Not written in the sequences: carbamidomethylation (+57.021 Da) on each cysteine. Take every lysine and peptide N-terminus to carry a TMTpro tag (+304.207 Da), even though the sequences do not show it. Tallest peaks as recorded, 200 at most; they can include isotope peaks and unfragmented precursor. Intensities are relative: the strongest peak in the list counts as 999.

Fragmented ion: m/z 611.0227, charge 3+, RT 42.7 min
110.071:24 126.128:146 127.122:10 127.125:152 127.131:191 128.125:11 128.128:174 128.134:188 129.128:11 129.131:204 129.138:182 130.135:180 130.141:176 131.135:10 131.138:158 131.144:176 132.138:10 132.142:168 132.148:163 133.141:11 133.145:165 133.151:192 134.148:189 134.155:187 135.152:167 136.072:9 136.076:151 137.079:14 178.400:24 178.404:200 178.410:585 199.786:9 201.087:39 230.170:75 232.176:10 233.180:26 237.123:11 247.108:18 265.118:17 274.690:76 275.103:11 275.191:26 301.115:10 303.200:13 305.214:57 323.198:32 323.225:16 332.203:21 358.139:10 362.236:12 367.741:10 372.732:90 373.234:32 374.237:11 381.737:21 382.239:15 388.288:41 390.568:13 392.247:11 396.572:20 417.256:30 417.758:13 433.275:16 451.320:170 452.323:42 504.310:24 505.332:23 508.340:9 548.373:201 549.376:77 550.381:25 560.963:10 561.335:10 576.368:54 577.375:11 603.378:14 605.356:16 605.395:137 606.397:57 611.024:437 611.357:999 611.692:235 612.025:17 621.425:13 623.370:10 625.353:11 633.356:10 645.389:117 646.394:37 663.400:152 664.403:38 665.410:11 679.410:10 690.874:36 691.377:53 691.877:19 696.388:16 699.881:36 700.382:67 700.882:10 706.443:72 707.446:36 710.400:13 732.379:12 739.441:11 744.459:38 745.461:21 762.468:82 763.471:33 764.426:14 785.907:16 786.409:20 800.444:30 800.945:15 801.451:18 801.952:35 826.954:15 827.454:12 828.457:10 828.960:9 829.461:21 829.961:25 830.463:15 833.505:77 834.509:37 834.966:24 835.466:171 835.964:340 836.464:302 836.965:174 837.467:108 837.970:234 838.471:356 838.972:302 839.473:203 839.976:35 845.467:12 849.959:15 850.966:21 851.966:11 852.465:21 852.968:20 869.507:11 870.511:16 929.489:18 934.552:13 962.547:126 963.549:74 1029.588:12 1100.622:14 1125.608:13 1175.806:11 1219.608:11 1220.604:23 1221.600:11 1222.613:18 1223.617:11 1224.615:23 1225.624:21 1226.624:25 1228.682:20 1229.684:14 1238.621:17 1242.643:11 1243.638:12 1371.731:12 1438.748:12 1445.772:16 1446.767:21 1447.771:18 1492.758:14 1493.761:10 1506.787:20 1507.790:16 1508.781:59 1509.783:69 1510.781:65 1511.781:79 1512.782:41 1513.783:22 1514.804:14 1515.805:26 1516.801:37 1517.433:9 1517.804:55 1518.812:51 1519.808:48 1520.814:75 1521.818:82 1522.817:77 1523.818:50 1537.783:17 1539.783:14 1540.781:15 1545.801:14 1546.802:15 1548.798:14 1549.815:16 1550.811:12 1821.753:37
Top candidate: SLASVAEYTGPK (prob. 0.99)
Bonds covered: 11 of 11
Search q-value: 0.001
Protein match: Calmodulin-regulated spectrin-associated protein 1 (CAMSAP1, Q5T5Y3)
Species: Homo sapiens
Marked peaks: 126.128 (tag reporter), 127.122 (tag reporter), 127.125 (tag reporter), 127.131 (tag reporter), 128.125 (tag reporter), 128.128 (tag reporter), 128.134 (tag reporter), 129.128 (tag reporter), 129.131 (tag reporter), 129.138 (tag reporter), 130.135 (tag reporter), 130.141 (tag reporter), 131.135 (tag reporter), 131.138 (tag reporter), 131.144 (tag reporter), 132.138 (tag reporter), 132.142 (tag reporter), 132.148 (tag reporter), 133.141 (tag reporter), 133.145 (tag reporter), 133.151 (tag reporter), 134.148 (tag reporter), 134.155 (tag reporter), 135.152 (tag reporter), 136.076 (Imm-Y), 137.079 (Imm-Y+i), 274.690 (y2^2), 275.191 (y2^2+i), 303.200 (y3^2), 305.214 (tag ion), 392.247 (b1), 451.320 (y1), 452.323 (y1+i), 505.332 (b2), 548.373 (y2), 549.376 (y2+i), 550.381 (y2+2i), 576.368 (b3), 577.375 (b3+i), 605.395 (y3), 606.397 (y3+i), 611.024 (p^3), 645.389 (b4-H2O), 646.394 (b4-H2O+i), 663.400 (b4), 664.403 (b4+i), 665.410 (b4+2i), 706.443 (y4), 707.446 (y4+i), 744.459 (b5-H2O), 745.461 (b5-H2O+i), 762.468 (b5), 763.471 (b5+i), 833.505 (b6), 834.509 (b6+i), 869.507 (y5), 934.552 (a7), 962.547 (b7), 963.549 (b7+i), 1125.608 (b8)

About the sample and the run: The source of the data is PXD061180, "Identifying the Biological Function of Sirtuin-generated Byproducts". Organism: Homo sapiens. Sample conditions: strain: HCT116; material: cell lysate; extract: soluble fraction after 48-58 °C heat gradient; multiplexed treatments: water control, O-acetyl-ADP-ribose, ADP-ribose, nicotinamide, NAD, AMP (1 mM each). Proteins were subjected to digestion with trypsin. Spectra were recorded on Orbitrap Fusion Lumos using HCD fragmentation.